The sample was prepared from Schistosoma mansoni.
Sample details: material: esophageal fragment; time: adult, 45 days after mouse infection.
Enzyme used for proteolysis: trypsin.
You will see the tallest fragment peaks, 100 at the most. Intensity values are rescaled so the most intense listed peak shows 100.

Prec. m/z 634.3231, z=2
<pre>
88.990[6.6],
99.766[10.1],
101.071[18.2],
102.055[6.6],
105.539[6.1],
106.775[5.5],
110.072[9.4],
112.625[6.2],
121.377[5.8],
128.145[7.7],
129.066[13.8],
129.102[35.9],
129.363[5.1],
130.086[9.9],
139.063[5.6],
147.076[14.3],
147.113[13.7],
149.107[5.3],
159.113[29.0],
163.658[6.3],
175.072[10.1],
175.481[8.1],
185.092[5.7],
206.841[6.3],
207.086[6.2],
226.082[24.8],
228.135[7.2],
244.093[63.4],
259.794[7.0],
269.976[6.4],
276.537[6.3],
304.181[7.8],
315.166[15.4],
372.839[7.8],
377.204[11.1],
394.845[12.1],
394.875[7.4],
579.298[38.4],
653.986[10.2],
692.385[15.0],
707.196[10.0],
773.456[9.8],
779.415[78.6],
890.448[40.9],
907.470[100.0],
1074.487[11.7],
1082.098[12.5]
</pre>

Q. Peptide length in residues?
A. A total of 12 residues.

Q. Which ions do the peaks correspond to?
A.
147.113: y1
377.204: y3
579.298: y5
692.385: y6
779.415: y7
907.470: y8
175.072: b2
129.102: y1-H2O
130.086: y1-NH3
890.448: y8-NH3
244.093: b3-H2O
147.076: a2
228.135: internal VQ
315.166: internal SVQ
101.071: immonium Q
102.055: immonium E

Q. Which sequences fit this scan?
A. SSSVQSITTTEK
Match probability: 99%
Not ruled out: none

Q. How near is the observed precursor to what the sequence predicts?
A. Taking 634.3224 as the calculated m/z, the error equals +1.0 ppm.

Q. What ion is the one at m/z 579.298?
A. The peak at m/z 579.298 comes from y5, that is, the last 5 residues (TTTEK), charge 1+.